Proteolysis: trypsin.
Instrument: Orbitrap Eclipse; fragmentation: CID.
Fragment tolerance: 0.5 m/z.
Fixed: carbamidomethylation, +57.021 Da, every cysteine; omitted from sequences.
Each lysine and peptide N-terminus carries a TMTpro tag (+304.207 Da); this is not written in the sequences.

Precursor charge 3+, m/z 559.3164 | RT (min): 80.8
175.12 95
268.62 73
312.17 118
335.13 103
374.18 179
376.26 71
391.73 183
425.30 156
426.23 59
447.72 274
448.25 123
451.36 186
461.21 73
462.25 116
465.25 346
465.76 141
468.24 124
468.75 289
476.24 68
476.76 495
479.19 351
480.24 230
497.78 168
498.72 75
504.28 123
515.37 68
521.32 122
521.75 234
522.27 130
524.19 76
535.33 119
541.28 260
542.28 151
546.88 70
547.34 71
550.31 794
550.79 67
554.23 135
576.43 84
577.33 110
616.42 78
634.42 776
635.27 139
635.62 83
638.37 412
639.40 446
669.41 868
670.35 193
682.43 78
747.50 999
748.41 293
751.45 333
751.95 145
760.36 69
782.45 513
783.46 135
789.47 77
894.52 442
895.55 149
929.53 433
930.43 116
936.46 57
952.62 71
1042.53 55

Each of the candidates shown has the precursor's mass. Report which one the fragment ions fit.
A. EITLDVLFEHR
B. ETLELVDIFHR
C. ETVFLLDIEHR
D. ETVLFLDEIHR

Chosen: D (ETVLFLDEIHR). How many b and y ions does each candidate match? 4 for A, 4 for B, 15 for C and 17 for D.

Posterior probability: 99%
Identified fragments:
175.12	y(1)+
312.17	y(2)+
335.13	y(5)++
391.73	y(6)++
425.30	y(3)+
426.23	y(3)+ isotope
447.72	b(5)++
465.25	y(7)++
504.28	b(6)++
521.75	y(8)++
535.33	b(2)+
554.23	y(4)+
616.42	b(3)-H2O+
634.42	b(3)+
635.27	b(3)+ isotope
669.41	y(5)+
670.35	y(5)+ isotope
747.50	b(4)+
748.41	b(4)+ isotope
751.45	b(10)++
782.45	y(6)+
783.46	y(6)+ isotope
894.52	b(5)+
895.55	b(5)+ isotope
929.53	y(7)+
930.43	y(7)+ isotope
1042.53	y(8)+